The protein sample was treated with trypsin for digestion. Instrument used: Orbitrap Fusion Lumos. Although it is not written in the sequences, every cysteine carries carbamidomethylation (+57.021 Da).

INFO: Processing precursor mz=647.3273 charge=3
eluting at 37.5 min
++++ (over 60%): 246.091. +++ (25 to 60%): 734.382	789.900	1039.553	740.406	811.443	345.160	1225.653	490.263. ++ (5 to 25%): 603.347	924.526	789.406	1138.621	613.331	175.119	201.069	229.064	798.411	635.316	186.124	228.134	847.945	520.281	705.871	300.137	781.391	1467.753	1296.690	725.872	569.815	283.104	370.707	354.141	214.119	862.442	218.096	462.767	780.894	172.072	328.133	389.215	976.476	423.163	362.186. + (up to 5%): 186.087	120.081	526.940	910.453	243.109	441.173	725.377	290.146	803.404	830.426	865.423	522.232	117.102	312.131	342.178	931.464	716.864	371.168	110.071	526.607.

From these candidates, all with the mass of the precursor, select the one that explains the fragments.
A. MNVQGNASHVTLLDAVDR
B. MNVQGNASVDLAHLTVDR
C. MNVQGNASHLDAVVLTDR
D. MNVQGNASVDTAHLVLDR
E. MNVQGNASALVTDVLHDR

B. Ion matches (b and y): 15 for A, 24 for B, 15 for C, 18 for D and 14 for E.

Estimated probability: 0.99
Peaks accounted for:
246.091,b2
734.382,y14++
789.900,y15-NH3++
1039.553,y9
740.406,y6
811.443,y7
345.160,b3
1225.653,y11
490.263,y4
603.347,y5
924.526,y8
789.406,y15-H2O++
1138.621,y10
613.331,y11++
175.119,y1
229.064,b2-NH3
798.411,y15++
186.124,int NV-CO
228.134,int VQ
847.945,y16++
520.281,y9++
705.871,y13++
1467.753,y14
1296.690,y12
569.815,y10++
370.707,y6++
214.119,int NV
218.096,a2
462.767,y8++
172.072,int GN
328.133,b3-NH3
389.215,y3
186.087,int QG
243.109,int GNA
725.377,y14-H2O++
290.146,y2
342.178,int NVQ
371.168,int QGNA
110.071,immonium H